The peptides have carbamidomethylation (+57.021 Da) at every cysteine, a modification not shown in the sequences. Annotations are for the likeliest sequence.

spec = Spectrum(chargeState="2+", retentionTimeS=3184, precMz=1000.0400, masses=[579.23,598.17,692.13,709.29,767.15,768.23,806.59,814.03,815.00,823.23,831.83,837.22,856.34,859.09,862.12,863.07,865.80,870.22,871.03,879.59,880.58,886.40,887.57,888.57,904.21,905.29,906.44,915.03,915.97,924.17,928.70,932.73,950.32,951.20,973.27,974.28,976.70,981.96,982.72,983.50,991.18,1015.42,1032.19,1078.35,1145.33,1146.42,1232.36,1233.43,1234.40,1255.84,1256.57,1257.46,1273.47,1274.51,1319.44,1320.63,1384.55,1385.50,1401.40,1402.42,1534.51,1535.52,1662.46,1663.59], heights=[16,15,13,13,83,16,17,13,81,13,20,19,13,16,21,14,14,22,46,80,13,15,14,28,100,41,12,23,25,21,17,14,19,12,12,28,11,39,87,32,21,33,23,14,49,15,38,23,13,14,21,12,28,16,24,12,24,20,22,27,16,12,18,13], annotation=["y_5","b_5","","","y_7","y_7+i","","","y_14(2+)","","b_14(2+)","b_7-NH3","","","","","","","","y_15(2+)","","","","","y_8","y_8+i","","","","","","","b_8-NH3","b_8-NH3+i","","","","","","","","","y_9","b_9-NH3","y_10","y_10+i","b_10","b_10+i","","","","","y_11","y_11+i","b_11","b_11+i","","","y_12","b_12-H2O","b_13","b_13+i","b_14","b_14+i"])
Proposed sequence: LQENLQQLQHSTNQLAK(+6.02)
Match confidence: 99%
Runners-up: none
Mods: a heavy SILAC label on K17
Molecular formula: C78[13C]6H141N27O29
Monoisotopic mass: 1998.0590 Da
Mass error: +3.2 ppm
Explained intensity: 53%
Backbone bonds with an ion: 12 of 16
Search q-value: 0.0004
Protein: Syntaxin-12 (Stx12, Q9ER00)
Residues: 59-75
Neutral mass: 1998.065 Da
Stretches of unproven order: L1-Q2, N4-L5, L15-K17

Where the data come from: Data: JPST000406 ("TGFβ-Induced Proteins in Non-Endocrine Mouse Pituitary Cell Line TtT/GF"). Sample from Mus musculus. Sample conditions: strain: TtT/GF; material: cultured cells; silac mix: vehicle (light) and SB431542 TGFβ receptor I inhibitor (heavy); fraction: fraction 15. Digestion: trypsin. Which instrument? LTQ Orbitrap. MS2 resolution: low (0.5 m/z tolerance).